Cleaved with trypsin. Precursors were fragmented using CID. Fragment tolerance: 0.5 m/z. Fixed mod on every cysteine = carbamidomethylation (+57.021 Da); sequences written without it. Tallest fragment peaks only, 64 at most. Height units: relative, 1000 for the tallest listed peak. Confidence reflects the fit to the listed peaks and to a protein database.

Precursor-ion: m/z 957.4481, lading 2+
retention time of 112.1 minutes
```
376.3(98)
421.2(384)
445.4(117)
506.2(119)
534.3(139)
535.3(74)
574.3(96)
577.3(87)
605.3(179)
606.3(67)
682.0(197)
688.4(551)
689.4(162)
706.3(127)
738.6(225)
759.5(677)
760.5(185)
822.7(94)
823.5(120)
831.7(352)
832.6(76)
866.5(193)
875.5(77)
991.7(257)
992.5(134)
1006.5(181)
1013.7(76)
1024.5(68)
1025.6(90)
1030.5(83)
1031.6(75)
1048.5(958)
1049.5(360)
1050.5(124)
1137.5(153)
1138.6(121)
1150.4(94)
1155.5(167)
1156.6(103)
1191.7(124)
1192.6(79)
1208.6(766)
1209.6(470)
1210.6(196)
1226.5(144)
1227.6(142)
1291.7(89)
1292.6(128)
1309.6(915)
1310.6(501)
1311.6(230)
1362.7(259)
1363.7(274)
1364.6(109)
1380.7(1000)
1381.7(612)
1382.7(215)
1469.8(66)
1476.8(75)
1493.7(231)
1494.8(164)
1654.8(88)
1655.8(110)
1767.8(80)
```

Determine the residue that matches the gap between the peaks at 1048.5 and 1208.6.
They sit 160.1 apart, and that matches cysteine (C) with carbamidomethylation (residue mass 160.0).

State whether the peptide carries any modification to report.
Nope.

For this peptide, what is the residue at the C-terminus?
K = lysine.

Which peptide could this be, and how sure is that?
{"YAWIATCGTMANENALK": "very high"}

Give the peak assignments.
y4 at 445.4, y5 at 574.3, y6 at 688.4, y7 at 759.5, y10 at 1048.5, y11 at 1208.6, y12 at 1309.6, y13 at 1380.7, y14 at 1493.7, b3 at 421.2, b4 at 534.3, b5 at 605.3, b6 at 706.3, b7 at 866.5, b9 at 1024.5, b10 at 1155.5, b11 at 1226.5, b13 at 1469.8, b15 at 1654.8, b16 at 1767.8, y10-H2O at 1030.5, y12-H2O at 1291.7, y12-NH3 at 1292.6, y13-H2O at 1362.7, y13-NH3 at 1363.7, y13-H2O 2+ at 682.0, y14-NH3 at 1476.8, b9-H2O at 1006.5, b10-H2O at 1137.5, a4 at 506.2, a5 at 577.3, b5 13C at 606.3, y6 13C at 689.4, y7 13C at 760.5, y10 13C at 1049.5, b10-H2O 13C at 1138.6, b10 13C at 1156.6, y11 13C at 1209.6, y12 13C at 1310.6, y13-NH3 13C at 1364.6, y13 13C at 1381.7, y14 13C at 1494.8, b15 13C at 1655.8

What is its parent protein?
Acetylornithine aminotransferase (AZI86_07345, A0A150WQS7, Bdellovibrio bacteriovorus), residues 147 to 163 (other genes whose proteins hold it: 3).

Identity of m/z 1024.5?
The signal at m/z 1024.5 is annotated b9: the first 9 residues (YAWIATCGT), charge 1+.

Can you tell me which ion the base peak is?
m/z 1380.7: y13, the last 13 residues (ATCGTMANENALK), charge 1+.